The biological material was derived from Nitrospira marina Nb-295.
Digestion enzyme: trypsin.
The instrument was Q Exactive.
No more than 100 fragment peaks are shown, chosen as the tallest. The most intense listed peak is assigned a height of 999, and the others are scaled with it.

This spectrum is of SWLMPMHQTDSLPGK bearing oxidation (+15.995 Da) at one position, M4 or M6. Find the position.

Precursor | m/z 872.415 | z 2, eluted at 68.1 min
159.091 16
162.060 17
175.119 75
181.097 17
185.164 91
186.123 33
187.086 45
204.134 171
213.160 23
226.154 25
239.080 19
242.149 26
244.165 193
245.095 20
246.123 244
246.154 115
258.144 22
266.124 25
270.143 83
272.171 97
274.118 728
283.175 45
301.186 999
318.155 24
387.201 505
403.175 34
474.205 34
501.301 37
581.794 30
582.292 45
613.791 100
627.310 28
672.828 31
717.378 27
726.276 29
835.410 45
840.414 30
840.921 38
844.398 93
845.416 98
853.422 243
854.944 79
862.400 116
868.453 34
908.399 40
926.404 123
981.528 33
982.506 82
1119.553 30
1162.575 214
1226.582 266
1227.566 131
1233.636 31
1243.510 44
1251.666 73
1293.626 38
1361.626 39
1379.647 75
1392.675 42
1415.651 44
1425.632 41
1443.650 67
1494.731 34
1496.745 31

M6 accounts for y11++ at 613.791 and y11 at 1226.582, which M4 cannot do. Modification site M6, peptide SWLMPM[+15.9949]HQTDSLPGK.

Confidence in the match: 0.99
Assignments: {"159.091": "immonium W", "186.123": "y2-H2O", "204.134": "y2", "245.095": "internal PM[+15.9949]", "246.123": "a2", "266.124": "internal HQ", "274.118": "b2", "283.175": "y3-H2O", "301.186": "y3", "387.201": "b3", "501.301": "y5", "581.794": "y11-CH4SO++", "613.791": "y11++", "717.378": "y7", "840.414": "p-CH4SO++", "840.921": "p-CH4SO++ iso1", "982.506": "y9", "1162.575": "y11-CH4SO", "1226.582": "y11", "1243.510": "b10", "1293.626": "y12-CH4SO", "1425.632": "b12-H2O", "1443.650": "b12"}